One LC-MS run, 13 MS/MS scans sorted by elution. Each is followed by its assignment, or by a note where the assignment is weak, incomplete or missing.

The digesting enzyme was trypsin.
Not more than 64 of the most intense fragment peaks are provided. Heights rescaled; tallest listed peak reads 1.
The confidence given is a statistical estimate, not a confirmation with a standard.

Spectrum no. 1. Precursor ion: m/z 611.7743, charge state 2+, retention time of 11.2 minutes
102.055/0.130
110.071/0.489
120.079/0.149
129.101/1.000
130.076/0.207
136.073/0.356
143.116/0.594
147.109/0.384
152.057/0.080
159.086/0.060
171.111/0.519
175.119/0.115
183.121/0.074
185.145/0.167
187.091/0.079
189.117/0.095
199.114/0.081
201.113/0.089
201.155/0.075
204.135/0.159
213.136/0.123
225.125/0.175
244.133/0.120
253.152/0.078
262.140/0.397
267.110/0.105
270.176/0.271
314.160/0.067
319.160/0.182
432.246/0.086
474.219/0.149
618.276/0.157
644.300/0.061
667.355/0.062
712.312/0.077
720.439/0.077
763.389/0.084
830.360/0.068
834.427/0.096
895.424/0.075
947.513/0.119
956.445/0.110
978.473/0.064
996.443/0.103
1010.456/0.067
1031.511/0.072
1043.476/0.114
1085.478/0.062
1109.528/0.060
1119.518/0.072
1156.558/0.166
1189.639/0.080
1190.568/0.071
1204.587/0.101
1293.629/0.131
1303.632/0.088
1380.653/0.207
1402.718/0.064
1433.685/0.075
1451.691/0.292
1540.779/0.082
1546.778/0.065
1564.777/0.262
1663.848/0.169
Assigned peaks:
- 262.140: y2 +DK
- 712.312: y6
- 956.445: y8 +MI
- 1085.478: y9 +E
- 267.110: b2 +HE
- 244.133: y2-18
- 102.055: imm E
- 110.071: imm H
- 120.079: imm F
Match: HEMIFSTDDK
Assignment confidence: 70%

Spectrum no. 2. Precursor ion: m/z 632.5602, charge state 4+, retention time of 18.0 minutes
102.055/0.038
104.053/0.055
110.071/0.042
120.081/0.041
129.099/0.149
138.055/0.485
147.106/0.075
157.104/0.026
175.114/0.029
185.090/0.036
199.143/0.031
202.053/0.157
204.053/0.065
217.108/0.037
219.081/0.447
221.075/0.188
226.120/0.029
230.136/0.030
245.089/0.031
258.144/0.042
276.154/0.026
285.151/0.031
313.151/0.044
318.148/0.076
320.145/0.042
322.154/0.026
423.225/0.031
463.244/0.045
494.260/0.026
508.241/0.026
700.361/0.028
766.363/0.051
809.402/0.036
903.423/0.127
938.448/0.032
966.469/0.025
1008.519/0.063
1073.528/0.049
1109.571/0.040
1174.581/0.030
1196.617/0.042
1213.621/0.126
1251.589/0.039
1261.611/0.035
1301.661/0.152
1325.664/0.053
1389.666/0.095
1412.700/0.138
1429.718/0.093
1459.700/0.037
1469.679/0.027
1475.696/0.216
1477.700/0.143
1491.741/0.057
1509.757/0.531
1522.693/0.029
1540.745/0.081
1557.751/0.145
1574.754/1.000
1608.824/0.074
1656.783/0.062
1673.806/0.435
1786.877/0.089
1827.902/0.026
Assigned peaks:
- 276.154: y2 +EK
- 423.225: y3 +F
- 494.260: y4 +A
- 1301.661: y11
- 1429.718: y12 +Q
- 1673.806: y14 +DE
- 1786.877: y15 +I
- 508.241: b4
- 966.469: b8
- 258.144: y2-18
- 1196.617: y10-18
- 1412.700: y12-17
- 1540.745: y13-18
- 313.151: int QSP
- 102.055: imm E
- 104.053: imm M
- 120.081: imm F
Match: TKYDVMIDEQSPRPNQQAFEK as its M+3 isotope
Assignment confidence: 90%
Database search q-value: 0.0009

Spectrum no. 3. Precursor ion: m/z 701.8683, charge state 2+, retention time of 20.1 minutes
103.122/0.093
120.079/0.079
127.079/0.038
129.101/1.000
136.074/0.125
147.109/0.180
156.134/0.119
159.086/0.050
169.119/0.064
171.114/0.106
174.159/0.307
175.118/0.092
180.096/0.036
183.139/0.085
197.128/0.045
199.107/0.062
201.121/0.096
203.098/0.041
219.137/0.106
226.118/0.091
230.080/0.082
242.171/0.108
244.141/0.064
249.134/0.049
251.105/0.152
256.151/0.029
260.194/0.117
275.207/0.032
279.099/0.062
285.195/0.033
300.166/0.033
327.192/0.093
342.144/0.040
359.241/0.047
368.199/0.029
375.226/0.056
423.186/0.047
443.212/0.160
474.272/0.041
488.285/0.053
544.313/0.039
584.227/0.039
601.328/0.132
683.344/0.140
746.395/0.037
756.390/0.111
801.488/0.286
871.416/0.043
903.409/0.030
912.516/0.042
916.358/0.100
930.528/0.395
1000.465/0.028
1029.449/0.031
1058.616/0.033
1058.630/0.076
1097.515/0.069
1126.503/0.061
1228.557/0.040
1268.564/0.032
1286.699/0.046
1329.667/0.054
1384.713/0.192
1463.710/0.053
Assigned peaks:
- 175.118: y1 +R
- 359.241: y3 +AL
- 488.285: y4 +E
- 801.488: y7 +TVI
- 930.528: y8 +E
- 1058.616: y9 +K
- 1286.699: y11 +NN
- 230.080: b2 +DN
- 912.516: y8-18
- 584.227: b5-17
- 1097.515: b10-17
Match: DNNKETVIEALR as its M+1 isotope
Assignment confidence: 85%
Runners-up: DNN[Deamidated]KETVIEALR (prob. 10%)
The extra dalton could be deamidation or an isotope peak.
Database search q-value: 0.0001

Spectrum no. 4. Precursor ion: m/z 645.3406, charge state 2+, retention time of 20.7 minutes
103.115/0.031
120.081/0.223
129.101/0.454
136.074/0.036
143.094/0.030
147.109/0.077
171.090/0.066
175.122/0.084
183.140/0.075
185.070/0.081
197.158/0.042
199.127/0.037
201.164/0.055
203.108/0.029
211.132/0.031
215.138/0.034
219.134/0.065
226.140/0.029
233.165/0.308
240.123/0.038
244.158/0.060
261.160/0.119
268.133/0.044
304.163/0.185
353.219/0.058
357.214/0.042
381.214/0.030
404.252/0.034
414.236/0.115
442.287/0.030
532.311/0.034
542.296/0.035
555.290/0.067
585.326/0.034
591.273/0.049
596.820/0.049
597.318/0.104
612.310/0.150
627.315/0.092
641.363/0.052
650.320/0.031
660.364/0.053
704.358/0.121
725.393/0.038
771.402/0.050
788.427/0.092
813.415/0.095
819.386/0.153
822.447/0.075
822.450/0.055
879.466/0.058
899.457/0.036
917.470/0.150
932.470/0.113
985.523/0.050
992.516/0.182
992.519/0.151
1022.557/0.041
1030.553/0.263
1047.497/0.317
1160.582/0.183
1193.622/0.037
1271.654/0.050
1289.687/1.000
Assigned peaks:
- 175.122: y1 +R
- 304.163: y2 +E
- 591.273: y5 +ATD
- 704.358: y6 +L
- 819.386: y7 +D
- 932.470: y8 +I
- 1047.497: y9 +D
- 1160.582: y10 +L
- 357.214: b3 +KLD
- 585.326: b5 +ID
- 985.523: b9
Match: KLDIDLATDER as its M+1 isotope
Assignment confidence: 99%
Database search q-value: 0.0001

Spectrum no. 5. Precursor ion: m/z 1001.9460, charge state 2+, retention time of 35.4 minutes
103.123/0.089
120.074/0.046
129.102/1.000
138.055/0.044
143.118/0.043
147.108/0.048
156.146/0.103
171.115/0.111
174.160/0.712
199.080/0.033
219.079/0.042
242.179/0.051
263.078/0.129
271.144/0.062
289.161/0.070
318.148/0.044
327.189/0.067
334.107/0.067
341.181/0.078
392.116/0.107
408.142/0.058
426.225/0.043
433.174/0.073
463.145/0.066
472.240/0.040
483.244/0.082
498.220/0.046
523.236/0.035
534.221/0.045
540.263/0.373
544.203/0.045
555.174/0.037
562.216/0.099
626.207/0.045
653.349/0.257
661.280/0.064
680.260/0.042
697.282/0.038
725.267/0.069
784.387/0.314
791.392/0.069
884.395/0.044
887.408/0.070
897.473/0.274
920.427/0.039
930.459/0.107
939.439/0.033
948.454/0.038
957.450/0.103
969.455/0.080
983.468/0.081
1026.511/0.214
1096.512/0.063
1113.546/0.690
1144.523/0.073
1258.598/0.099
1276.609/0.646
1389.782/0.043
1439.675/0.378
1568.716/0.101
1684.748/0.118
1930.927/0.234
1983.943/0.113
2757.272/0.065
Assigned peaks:
- 289.161: y2 +NR
- 426.225: y3 +H
- 483.244: y4 +G
- 540.263: y5 +G
- 653.349: y6 +L
- 784.387: y7 +M
- 897.473: y8 +L
- 1026.511: y9 +E
- 1113.546: y10 +S
- 1276.609: y11 +Y
- 1439.675: y12 +Y
- 1568.716: y13 +E
- 171.115: b2 +VA
- 318.148: b3 +M[Oxidation]
- 433.174: b4 +D
- 562.216: b5 +E
- 523.236: y5-17
- 1096.512: y10-17
- 1258.598: y11-18
- 498.220: b5-64
- 544.203: b5-18
- 661.280: b6-64
- 143.118: a2
- 534.221: a5
- 219.079: int AM[Oxidation]
- 334.107: int AM[Oxidation]D
- 408.142: int DEY
- 555.174: int M[Oxidation]DEY
Match: VAM[Oxidation]DEYYSELMLGGHNR as its M+2 isotope
Assignment confidence: 99%
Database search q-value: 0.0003

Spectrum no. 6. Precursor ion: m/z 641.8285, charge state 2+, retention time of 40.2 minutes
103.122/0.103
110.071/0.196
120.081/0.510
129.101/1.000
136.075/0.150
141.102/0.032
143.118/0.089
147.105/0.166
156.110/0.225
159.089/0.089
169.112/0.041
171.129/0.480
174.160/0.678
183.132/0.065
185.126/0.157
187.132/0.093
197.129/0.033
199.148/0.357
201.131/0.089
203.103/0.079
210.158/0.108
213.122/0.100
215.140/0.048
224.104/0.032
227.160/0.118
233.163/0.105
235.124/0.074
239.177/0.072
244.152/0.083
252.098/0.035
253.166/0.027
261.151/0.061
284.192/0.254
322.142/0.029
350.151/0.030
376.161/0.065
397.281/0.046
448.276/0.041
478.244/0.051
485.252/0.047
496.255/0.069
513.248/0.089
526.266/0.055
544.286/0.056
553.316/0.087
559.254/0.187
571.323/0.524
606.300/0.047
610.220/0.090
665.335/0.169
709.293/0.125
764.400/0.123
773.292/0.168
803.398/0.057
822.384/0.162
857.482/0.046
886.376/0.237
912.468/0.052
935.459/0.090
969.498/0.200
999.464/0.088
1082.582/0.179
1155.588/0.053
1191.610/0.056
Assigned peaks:
- 376.161: y3 +YGH
- 773.292: y6 +YSM[Oxidation]
- 886.376: y7 +I
- 999.464: y8 +I
- 397.281: b4
- 709.293: y6-64
- 935.459: y8-64
- 143.118: a2
- 110.071: imm H
- 136.075: imm Y
Match: VAIIIYSM[Oxidation]YGH
Assignment confidence: 85%
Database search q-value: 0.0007

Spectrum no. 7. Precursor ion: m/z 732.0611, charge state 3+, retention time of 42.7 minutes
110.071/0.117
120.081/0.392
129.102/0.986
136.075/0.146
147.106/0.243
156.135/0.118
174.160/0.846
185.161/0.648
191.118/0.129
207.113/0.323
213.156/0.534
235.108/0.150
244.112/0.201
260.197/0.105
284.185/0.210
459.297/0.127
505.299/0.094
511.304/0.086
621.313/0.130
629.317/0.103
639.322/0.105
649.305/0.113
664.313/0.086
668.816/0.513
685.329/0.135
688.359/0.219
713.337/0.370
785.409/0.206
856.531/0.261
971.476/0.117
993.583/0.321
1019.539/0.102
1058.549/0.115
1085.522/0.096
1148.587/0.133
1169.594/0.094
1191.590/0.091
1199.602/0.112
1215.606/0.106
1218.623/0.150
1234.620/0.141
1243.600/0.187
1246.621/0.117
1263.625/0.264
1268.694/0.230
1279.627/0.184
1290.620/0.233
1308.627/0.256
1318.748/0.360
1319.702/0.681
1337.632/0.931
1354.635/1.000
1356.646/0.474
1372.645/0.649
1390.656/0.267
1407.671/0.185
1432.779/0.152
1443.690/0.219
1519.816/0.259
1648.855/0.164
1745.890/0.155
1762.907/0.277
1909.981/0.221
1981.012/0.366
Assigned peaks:
- 260.197: y2 +LK
- 459.297: y4 +AQ
- 856.531: y8
- 993.583: y9 +H
- 1318.748: y12 +PDL
- 1432.779: y13 +N
- 1519.816: y14 +S
- 1648.855: y15 +E
- 1762.907: y16 +N
- 1909.981: y17 +F
- 1981.012: y18 +A
- 213.156: b2 +VL
- 1337.632: b12
- 129.102: y1-18
- 1745.890: y16-17
- 110.071: imm H
- 120.081: imm F
Match: VLAFNESNPDLHGQLVAQLK as its M+1 isotope
Assignment confidence: 99%
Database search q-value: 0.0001

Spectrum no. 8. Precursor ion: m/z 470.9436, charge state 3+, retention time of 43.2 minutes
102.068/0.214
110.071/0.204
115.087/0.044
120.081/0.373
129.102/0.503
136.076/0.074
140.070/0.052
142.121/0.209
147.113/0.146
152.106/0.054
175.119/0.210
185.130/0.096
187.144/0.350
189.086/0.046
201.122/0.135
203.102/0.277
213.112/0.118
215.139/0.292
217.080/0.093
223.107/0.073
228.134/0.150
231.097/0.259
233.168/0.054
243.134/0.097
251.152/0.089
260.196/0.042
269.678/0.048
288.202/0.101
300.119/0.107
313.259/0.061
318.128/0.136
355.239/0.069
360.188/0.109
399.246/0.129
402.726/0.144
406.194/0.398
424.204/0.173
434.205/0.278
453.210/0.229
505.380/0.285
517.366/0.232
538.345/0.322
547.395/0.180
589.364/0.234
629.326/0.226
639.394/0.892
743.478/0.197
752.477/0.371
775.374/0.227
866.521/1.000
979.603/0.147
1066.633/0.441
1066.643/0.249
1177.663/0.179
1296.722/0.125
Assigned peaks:
- 175.119: y1 +R
- 288.202: y2 +L
- 538.345: y4 +HL
- 269.678: y4^2+
- 639.394: y5 +T
- 752.477: y6 +I
- 866.521: y7 +N
- 979.603: y8 +I
- 1066.633: y9 +S
- 1296.722: y11 +TE
- 215.139: b2 +IT
- 1177.663: y10-18
- 187.144: a2
- 189.086: int ES-28
- 201.122: int SI
- 203.102: int TE-28
- 217.080: int ES
- 228.134: int IN
- 231.097: int TE
- 251.152: int HL
- 300.119: int TES-18
- 318.128: int TES
- 110.071: imm H
Match: ITESINITHLLR as its M+1 isotope
Assignment confidence: 99%
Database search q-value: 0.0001

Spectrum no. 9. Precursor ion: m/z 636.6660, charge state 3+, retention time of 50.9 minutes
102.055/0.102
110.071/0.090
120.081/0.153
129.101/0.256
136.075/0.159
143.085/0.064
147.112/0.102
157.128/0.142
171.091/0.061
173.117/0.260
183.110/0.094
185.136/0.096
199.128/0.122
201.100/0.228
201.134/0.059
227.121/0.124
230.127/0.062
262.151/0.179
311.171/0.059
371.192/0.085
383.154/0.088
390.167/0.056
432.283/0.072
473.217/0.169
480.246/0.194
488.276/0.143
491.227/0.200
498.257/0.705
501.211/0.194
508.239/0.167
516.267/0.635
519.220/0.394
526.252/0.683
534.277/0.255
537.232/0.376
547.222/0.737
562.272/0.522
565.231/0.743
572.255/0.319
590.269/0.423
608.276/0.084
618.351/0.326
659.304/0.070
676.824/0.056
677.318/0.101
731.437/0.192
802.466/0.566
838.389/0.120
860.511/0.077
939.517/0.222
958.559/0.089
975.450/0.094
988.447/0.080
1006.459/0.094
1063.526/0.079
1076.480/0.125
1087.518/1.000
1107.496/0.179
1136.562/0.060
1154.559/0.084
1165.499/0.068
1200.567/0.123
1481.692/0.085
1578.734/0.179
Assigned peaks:
- 147.112: y1 +K
- 432.283: y4 +LAT
- 618.351: y6 +AD
- 731.437: y7 +I
- 802.466: y8 +A
- 958.559: y10 +GV
- 677.318: b6
- 1006.459: b10
- 129.101: y1-18
- 383.154: b4-18
- 659.304: b6-18
- 988.447: b10-18
- 1087.518: b11-18
- 102.055: a1
- 371.192: int AIAD
- 136.075: imm Y
Match: EAAEYLASNGVAIADLATK as its M+1 isotope
Assignment confidence: 90%
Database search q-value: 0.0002

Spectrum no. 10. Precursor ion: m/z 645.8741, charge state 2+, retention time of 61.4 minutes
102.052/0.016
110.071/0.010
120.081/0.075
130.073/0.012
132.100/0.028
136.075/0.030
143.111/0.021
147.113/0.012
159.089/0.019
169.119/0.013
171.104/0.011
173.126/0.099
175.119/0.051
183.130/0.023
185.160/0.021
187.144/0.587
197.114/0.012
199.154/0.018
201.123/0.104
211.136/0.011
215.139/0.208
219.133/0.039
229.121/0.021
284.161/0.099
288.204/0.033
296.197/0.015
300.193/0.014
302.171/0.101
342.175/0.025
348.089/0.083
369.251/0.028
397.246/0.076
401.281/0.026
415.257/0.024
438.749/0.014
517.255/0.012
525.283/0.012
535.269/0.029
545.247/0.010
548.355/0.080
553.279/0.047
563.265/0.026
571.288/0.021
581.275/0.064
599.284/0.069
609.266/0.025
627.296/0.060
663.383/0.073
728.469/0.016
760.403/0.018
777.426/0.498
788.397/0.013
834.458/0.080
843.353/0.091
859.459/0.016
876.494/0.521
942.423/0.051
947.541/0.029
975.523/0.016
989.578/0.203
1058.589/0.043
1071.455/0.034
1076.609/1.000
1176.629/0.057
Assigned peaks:
- 175.119: y1 +R
- 288.204: y2 +I
- 548.355: y4 +FI
- 663.383: y5 +D
- 777.426: y6 +N
- 876.494: y7 +V
- 438.749: y7^2+
- 989.578: y8 +L
- 1076.609: y9 +S
- 215.139: b2 +TL
- 302.171: b3 +S
- 415.257: b4 +L
- 760.403: y6-17
- 284.161: b3-18
- 397.246: b4-18
- 187.144: a2
- 173.126: int LS-28
- 201.123: int LS
- 300.193: int SLV
- 120.081: imm F
Match: TLSLVNDFIIR
Assignment confidence: 99%
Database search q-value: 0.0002

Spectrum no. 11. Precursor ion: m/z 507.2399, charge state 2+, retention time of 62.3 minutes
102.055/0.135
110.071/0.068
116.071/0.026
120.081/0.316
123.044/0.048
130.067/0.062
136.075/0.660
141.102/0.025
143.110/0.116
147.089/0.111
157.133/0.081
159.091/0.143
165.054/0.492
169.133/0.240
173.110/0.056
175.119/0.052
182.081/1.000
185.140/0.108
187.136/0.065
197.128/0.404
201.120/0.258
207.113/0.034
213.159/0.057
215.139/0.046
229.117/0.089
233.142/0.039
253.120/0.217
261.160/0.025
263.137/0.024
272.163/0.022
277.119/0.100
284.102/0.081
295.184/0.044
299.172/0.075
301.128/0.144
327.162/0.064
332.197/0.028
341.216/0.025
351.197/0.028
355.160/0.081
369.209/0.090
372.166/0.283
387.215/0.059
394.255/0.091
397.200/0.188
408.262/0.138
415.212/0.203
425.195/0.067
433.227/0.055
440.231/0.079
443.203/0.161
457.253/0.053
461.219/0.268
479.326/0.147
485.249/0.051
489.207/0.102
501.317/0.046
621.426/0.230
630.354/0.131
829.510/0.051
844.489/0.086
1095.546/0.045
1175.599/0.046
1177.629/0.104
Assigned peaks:
- 182.081: y1 +Y
- 253.120: y2 +A
- 301.128: b2 +WN
- 372.166: b3 +A
- 485.249: b4 +L
- 284.102: b2-17
- 457.253: a4
- 299.172: int NAL
- 332.197: int ALF
- 102.055: imm E
- 120.081: imm F
- 136.075: imm Y
- 159.091: imm W
Match: WNALFEAY
Assignment confidence: 95%
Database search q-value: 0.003

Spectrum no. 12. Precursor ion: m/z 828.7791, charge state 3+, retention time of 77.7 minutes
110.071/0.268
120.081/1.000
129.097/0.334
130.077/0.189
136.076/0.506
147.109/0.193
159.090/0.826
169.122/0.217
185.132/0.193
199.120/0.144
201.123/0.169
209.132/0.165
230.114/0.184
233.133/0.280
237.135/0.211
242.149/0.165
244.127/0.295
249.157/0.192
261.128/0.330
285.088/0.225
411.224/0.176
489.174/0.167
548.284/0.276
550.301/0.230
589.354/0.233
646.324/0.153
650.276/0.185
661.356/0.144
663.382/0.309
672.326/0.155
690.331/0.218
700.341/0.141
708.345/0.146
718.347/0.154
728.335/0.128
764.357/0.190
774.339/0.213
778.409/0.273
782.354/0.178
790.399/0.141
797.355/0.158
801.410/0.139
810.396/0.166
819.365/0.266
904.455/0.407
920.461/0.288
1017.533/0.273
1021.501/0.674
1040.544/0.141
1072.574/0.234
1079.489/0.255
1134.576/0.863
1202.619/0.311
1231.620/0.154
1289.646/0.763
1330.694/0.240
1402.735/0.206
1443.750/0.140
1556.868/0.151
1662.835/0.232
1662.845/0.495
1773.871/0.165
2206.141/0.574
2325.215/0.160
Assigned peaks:
- 237.135: b2 +HV
- 550.301: b5 +AEL
- 663.382: b6 +L
- 778.409: b7 +D
- 1021.501: b9 +QD
- 1134.576: b10 +L
- 1231.620: b11 +P
- 1330.694: b12 +V
- 1556.868: b14 +LI
- 2206.141: b20
- 110.071: imm H
- 120.081: imm F
- 136.076: imm Y
Match: HVAELLDQDLPVLIYAGDKDFI
Assignment confidence: 60%

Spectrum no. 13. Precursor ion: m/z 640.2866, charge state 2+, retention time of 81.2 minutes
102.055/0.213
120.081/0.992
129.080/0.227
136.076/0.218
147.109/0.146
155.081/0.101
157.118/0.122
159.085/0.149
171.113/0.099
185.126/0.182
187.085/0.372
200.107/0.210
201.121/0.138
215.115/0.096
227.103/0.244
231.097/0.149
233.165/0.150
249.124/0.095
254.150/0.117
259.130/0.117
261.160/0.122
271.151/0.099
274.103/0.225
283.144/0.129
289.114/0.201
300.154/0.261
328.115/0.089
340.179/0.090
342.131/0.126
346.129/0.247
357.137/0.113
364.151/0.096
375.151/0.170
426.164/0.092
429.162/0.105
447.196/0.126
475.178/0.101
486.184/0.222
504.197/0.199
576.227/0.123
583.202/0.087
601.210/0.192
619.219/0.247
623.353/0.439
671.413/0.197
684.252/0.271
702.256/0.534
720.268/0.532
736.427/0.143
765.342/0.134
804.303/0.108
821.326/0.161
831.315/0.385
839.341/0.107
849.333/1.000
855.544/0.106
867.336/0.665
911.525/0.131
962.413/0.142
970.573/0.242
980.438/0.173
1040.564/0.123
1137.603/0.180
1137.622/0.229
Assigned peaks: none
Match: unidentified